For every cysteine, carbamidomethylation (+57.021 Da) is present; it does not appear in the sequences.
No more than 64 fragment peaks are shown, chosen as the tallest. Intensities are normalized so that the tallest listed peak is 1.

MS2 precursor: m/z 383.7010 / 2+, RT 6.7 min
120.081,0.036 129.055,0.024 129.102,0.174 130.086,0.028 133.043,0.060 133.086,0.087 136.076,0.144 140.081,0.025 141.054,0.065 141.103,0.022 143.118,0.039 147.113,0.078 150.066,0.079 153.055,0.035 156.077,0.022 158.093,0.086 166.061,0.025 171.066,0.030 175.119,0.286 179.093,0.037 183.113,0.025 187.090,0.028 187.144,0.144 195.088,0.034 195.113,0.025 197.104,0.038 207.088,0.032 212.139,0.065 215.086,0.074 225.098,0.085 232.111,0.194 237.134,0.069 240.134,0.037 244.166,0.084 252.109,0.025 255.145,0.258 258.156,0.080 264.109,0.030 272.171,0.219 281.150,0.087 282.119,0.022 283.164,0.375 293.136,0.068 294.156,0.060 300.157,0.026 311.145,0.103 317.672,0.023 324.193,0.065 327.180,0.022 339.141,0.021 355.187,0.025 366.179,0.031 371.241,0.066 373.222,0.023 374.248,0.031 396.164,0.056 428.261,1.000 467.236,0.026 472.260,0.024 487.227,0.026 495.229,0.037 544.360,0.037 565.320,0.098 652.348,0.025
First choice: GGSHGVPR, 0.99
Mods: none; Formula: C31H51N13O10; Intensity explained: 57%; Measured neutral mass: 765.387 Da; Cleavage: one end was not made by the enzyme; Residues whose order the peaks leave open: none
Fragment ions:
- 158.093: y1-NH3+
- 175.119: y1+
- 195.088: internal HG
- 197.104: internal SH-CO
- 207.088: internal SH-H2O
- 225.098: internal SH
- 255.145: y2-NH3+
- 264.109: internal GSH-H2O
- 272.171: y2+
- 282.119: internal GSH
- 283.164: y5++
- 294.156: internal HGV
- 311.145: a4+
- 317.672: y6-H2O++
- 339.141: b4+
- 355.187: y7++
- 371.241: y3+
- 396.164: b5+
- 428.261: y4+
- 467.236: a6+
- 495.229: b6+
- 565.320: y5+
- 652.348: y6+

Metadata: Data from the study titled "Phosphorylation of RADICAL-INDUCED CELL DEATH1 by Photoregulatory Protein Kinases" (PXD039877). The sample material stems from Arabidopsis thaliana. In vitro kinase assay with GST-RCD1 and GST-PPKs; SDS-PAGE, in-gel trypsin digestion, TiO2 phosphopeptide enrichment. The sample: material: recombinant GST-RCD1 protein; treatment: in vitro kinase assay with GST-PPK4; extract: TiO2 phosphopeptide enrichment. Digestion: trypsin. Run on Q Exactive HF, fragmented with HCD.